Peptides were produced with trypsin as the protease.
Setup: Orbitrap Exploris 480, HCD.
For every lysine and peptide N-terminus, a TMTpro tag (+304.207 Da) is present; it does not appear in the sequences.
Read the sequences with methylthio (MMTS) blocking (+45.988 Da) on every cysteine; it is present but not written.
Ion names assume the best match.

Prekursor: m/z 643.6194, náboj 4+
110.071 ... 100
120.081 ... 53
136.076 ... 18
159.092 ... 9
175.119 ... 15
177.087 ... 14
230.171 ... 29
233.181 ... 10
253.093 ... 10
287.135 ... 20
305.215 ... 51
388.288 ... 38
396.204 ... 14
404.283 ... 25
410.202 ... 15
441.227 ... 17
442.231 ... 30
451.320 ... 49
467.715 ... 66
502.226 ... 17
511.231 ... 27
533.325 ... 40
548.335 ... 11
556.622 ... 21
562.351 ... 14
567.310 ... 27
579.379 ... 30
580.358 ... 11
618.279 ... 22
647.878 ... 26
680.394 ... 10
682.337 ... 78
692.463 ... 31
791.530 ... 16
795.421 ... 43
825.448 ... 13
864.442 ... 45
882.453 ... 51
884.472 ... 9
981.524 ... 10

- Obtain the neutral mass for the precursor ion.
  That works out to 2570.448 Da: (m/z − 1.00728) × 4.

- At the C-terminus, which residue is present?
  K (lysine).

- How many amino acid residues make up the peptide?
  The peptide is 14 residues long.

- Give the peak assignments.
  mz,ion
110.07,immonium H
120.08,immonium F
253.09,int DH
305.22,whole tag
410.20,b4++
451.32,y1
467.72,b5++
502.23,b6-H2O++
511.23,b6++
548.34,int DK
556.62,b9+++
562.35,y2-NH3
567.31,b2
579.38,y2
618.28,b8++
682.34,b3
692.46,y3
791.53,y4
882.45,b10-NH3++

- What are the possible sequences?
  FDDHDSVDKIVIQK - confident

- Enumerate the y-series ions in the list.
  y1, y2, y3 and y4.

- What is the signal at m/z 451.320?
  The signal at m/z 451.320 is annotated y1: the last residue (K), charge 1+.

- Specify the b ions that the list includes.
  b2, b3, b4, b5, b6, b8 and b9.